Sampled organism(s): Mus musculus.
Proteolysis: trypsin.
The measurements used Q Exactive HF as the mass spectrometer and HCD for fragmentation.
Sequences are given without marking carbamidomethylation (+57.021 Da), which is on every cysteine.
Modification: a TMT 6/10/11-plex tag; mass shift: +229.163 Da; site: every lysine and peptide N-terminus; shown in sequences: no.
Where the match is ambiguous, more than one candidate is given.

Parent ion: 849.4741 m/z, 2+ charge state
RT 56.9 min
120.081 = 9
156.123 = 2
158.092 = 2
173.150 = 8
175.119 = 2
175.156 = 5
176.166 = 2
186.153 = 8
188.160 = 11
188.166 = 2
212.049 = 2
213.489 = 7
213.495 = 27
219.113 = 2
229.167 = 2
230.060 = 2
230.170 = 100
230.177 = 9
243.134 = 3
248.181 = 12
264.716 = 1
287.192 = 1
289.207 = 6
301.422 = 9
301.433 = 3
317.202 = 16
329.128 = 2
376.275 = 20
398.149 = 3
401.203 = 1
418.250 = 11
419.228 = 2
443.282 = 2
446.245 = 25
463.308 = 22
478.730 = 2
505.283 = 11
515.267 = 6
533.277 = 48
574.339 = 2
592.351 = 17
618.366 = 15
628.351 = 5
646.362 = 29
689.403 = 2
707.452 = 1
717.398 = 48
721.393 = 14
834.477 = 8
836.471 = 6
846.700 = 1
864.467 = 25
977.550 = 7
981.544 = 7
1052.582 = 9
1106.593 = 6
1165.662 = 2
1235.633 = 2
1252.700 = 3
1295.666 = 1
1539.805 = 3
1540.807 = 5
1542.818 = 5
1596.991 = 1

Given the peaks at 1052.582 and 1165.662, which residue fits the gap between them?
The difference is 113.080, which corresponds to leucine or isoleucine (L/I), residue mass 113.084.

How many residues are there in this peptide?
It has 11 residues.

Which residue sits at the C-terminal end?
Lysine, symbol K.

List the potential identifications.
SESIAFIEESK [near certain, 99%]

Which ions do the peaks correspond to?
imm. F (120.081), internal-AF (219.113), tag ion (230.170), internal-IE (243.134), a1 (289.207), b1 (317.202), y1 (376.275), internal-ESIA (401.203), a2 (418.250), internal-SIAF (419.228), b2 (446.245), y2 (463.308), a3 (505.283), b3-H2O (515.267), b3 (533.277), y3-H2O (574.339), y3 (592.351), a4 (618.366), b4-H2O (628.351), b4 (646.362), a5 (689.403), b5 (717.398), y4 (721.393), y5 (834.477), a6 (836.471), b6 (864.467), b7 (977.550), y6 (981.544), y7 (1052.582), b8 (1106.593), y8 (1165.662), b9 (1235.633), y9 (1252.700)

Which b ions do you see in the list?
b1, b2, b3, b4, b5, b6, b7, b8 and b9.